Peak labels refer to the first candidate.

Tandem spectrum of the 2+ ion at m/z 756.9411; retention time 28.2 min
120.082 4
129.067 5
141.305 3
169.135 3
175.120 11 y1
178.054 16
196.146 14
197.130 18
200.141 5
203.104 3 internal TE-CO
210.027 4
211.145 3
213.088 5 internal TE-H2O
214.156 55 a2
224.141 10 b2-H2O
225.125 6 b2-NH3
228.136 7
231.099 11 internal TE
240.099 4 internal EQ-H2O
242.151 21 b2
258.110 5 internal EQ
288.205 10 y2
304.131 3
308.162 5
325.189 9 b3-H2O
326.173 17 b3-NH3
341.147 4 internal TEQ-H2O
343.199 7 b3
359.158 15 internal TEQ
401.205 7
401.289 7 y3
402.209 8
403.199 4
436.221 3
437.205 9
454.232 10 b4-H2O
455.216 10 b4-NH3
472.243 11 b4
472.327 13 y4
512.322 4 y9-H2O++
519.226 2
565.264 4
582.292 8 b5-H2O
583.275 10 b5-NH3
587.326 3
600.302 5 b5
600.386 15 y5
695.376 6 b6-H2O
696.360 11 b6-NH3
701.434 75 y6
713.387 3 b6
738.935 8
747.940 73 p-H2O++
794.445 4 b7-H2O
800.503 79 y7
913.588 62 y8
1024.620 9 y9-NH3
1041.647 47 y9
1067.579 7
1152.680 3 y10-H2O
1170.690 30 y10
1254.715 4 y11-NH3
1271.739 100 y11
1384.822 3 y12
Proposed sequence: QITEQLVTQAILR (high)
Modified residues: none; Calculated mass: 1511.8671 Da; Backbone bonds with an ion: 12 of 12; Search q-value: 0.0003; Observed mass: 1511.868 Da

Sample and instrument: Sample origin: Candidatus Kuenenia stuttgartensis. Sample conditions: run type: fraction series; strain: CSTR1; material: cell extract; extract: size exclusion fraction F3 (0.5 mL); fraction: F3. The sample was digested using trypsin. For these measurements the instrument was Orbitrap Fusion and fragmentation was done by HCD.